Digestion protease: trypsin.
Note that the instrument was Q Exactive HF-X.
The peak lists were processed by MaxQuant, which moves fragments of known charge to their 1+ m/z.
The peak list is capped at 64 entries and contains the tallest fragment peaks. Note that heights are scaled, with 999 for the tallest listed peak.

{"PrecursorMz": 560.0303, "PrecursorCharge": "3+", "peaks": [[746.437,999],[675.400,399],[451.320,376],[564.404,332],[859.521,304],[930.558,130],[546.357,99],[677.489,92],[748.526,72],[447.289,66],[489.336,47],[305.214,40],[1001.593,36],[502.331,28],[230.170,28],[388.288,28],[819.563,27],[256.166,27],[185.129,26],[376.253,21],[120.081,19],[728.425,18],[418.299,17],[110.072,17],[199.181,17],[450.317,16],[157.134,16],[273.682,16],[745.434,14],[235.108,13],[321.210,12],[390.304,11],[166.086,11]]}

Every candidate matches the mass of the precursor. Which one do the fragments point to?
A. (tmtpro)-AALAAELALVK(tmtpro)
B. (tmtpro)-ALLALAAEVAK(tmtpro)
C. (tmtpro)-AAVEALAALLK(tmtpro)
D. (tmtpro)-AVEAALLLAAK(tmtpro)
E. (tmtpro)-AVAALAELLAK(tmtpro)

The answer is (tmtpro)-AAVEALAALLK(tmtpro), option C. Matching the b and y ions to the spectrum gives 3 for A, 3 for B, 13 for C, 6 for D and 5 for E.

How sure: near certain, 99%
Explained peaks: y1+ 451.320 | y2+ 564.404 | y3+ 677.489 | y4+ 748.526 | y5+ 819.563 | b1+ 376.253 | b2+ 447.289 | b3+ 546.357 | b4+ 675.400 | b5+ 746.437 | b6+ 859.521 | b7+ 930.558 | b8+ 1001.593 | b5-H2O+ 728.425 | internal-AL-CO 157.134 | internal-AL 185.129 | internal-ALA 256.166 | tag ion 305.214